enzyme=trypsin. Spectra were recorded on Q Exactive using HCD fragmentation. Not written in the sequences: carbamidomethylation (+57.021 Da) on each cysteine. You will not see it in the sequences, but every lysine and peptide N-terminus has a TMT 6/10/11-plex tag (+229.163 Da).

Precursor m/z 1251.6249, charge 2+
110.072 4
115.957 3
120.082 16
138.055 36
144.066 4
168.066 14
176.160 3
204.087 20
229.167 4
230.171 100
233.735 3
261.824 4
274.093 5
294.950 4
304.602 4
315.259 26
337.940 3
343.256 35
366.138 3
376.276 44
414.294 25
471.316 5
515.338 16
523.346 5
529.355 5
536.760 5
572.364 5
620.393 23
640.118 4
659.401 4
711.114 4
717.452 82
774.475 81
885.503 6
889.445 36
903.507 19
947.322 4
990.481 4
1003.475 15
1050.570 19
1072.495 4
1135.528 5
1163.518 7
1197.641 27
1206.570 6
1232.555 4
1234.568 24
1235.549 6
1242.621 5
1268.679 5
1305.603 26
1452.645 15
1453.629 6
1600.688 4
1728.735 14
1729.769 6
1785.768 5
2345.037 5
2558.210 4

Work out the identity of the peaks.
376.276 is y(1) +K, 523.346 is y(2) +F, 620.393 is y(3) +P, 717.452 is y(4) +P, 774.475 is y(5) +G, 903.507 is y(6) +E, 1050.570 is y(7) +F, 1197.641 is y(8) +F, 1268.679 is y(9) +A, 343.256 is b(1) +L, 414.294 is b(2) +A, 515.338 is b(3) +T, 572.364 is b(4) +G, 659.401 is b(5) +S, 889.445 is b(7) +DD, 1003.475 is b(8) +N, 1163.518 is b(9) +C, 1234.568 is b(10) +A, 1305.603 is b(11) +A, 1452.645 is b(12) +F, 1785.768 is b(15) +FEG, 885.503 is y(6)-H2O, 315.259 is a(1), 1135.528 is a(9), 1242.621 is precursor-H2O++, 120.082 is imm(F), 230.171 is tag ion

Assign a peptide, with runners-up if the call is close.
LATGSDDNCAAFFEGPPFK
Confidence in the match: 99%